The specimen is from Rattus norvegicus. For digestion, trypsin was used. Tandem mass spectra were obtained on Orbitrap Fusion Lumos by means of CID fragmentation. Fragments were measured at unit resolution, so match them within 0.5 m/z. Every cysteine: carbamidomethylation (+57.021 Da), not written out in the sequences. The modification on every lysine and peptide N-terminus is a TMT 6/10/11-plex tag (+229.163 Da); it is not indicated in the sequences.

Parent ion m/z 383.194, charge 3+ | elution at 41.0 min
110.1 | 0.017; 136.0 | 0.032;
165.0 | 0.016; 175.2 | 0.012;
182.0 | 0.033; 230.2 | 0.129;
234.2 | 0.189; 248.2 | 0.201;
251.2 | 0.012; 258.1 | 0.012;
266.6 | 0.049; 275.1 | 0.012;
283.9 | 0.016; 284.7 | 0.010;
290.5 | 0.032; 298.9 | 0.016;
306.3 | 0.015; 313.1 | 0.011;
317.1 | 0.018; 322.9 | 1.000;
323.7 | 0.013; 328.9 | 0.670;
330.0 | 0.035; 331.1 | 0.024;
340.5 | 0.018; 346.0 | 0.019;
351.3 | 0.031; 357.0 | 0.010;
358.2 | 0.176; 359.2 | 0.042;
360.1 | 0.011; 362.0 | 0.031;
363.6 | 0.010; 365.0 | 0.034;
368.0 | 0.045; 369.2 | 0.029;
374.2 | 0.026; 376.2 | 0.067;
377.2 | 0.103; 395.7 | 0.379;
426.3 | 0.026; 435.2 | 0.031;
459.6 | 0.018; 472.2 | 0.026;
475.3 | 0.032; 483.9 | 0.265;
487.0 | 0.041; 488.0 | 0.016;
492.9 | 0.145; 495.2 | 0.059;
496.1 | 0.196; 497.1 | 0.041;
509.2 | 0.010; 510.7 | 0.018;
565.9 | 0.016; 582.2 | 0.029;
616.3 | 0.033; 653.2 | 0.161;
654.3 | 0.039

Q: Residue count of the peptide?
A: 8 residues long.

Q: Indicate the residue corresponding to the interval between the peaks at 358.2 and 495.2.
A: The step is 137.0; histidine (H) has residue mass 137.1 and matches it.

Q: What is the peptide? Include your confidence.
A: GAHAREDY
Certainty: 95%
Other contenders: n/a

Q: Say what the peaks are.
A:
136.0 imm(Y)
182.0 y1
248.2 b3^2+
322.9 b7^3+
358.2 b2
359.2 b2 13C
362.0 b5^2+
377.2 precursor-H2O^3+
395.7 y6^2+
483.9 b7^2+
495.2 b3
582.2 y4
653.2 y5
654.3 y5 13C

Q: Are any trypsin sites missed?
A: 1 missed: after R5.

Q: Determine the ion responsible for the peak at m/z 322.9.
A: Assignment for m/z 322.9: b7^3+, i.e. the first 7 residues (GAHARED), charge 3+.

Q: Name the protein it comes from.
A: Succinate dehydrogenase [ubiquinone] flavoprotein subunit, mitochondrial (Sdha, Q920L2), residues 582 to 589.

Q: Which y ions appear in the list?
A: y1, y4, y5 and y6.